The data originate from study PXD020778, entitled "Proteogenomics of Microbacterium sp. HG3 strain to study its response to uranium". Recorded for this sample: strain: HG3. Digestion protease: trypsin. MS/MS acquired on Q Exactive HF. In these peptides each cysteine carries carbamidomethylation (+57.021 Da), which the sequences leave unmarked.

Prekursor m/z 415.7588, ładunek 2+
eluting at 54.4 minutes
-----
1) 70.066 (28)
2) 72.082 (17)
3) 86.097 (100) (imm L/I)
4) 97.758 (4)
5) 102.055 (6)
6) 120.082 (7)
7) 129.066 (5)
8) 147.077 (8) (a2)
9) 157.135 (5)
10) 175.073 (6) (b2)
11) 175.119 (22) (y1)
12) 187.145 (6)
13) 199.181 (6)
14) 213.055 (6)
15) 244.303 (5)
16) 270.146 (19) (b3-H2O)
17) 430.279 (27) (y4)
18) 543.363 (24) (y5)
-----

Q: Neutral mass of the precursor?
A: 829.503 Da. Working: subtract the proton mass 1.00728 from the m/z, then multiply by 2.

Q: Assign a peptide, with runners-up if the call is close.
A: SSLLAALR (0.99)

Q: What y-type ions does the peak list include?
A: y1, y4 and y5.

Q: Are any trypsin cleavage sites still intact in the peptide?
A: Missed sites: 0.

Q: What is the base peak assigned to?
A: Peak m/z 86.097 -> imm L/I: the immonium ion of leucine or isoleucine.

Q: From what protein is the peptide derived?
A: Thiol reductant ABC exporter subunit CydD (cydD, A0AAD3ZZ18, Microbacterium maritypicum), residues 394 to 401; the same sequence is also encoded elsewhere (other genes: 1).